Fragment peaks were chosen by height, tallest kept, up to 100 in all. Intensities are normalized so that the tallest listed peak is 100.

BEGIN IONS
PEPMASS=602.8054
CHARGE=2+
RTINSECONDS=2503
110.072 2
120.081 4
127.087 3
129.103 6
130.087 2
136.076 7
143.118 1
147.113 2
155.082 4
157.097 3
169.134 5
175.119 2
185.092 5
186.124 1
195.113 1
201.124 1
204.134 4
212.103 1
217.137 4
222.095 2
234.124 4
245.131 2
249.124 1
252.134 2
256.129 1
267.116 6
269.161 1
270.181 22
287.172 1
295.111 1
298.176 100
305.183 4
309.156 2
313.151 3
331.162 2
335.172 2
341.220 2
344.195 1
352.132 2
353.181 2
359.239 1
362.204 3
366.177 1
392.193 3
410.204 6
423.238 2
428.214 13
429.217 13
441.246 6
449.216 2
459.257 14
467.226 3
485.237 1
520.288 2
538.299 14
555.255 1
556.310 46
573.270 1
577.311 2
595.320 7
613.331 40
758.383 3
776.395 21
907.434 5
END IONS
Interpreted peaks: 556.310: y6, 613.331: y7, 776.395: y8, 459.257: y5, 538.299: y6-18, 429.217: b3, 595.320: y7-18, 136.076: imm Y, 129.103: y1-18, 410.204: int. PPGTG, 441.246: y5-18, 155.082: int. GP, 204.134: y2, 305.183: y3, 127.087: int. GP-28, 362.204: y4, 313.151: int. PGTG, 758.383: y8-18, 147.113: y1, 252.134: int. GPP, 309.156: int. GPPG, 353.181: int. PPGT, 130.087: y1-17, 287.172: y3-18, 344.195: y4-18, 256.129: int. PGT, 186.124: y2-18, 195.113: int. PP
First choice: [+42.0106]-C[+57.0215]LLYGPPGTGK [0.99]
Elemental formula: C54H85N13O16S | Theoretical neutral mass: 1203.5958 Da | Error: +0.4 ppm | Bonds covered: 8 of 10 | From protein: 26S proteasome regulatory subunit 10B (PSMC6, P62333) | Residues: 170-180 | Species: Homo sapiens

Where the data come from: The sample derives from Homo sapiens. For these spectra the fragmentation method was HCD.